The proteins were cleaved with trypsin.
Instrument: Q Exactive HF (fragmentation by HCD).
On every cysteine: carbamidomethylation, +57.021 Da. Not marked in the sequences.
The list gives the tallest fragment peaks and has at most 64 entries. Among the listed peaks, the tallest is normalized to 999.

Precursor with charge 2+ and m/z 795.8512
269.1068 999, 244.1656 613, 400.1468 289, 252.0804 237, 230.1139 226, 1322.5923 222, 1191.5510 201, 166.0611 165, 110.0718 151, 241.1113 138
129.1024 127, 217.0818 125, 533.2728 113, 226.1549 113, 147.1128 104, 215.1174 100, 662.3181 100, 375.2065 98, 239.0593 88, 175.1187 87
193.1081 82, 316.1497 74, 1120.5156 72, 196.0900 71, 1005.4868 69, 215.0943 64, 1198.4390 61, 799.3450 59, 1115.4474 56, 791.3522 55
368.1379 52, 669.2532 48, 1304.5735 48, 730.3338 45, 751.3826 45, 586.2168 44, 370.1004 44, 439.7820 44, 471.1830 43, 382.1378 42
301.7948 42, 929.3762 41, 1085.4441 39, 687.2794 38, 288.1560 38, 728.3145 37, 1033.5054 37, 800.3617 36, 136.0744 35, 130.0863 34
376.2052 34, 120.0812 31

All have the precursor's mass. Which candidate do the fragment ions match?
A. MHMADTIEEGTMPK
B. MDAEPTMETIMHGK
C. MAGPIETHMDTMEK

The answer is MHMADTIEEGTMPK, option A.

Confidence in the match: very high
Fragment ions:
- b2, 269.1068
- y2, 244.1656
- b3, 400.1468
- y12, 1322.5923
- y11, 1191.5510
- imm. H, 110.0718
- a2, 241.1113
- y1-H2O, 129.1024
- int DT, 217.0818
- y5, 533.2728
- y2-H2O, 226.1549
- y1, 147.1128
- y6, 662.3181
- y3, 375.2065
- y10, 1120.5156
- y9, 1005.4868
- b10, 1115.4474
- y7, 791.3522
- b6-H2O, 669.2532
- y12-H2O, 1304.5735
- y13^2, 730.3338
- b5, 586.2168
- b4, 471.1830
- b3-H2O, 382.1378
- b8, 929.3762
- y1-NH3, 130.0863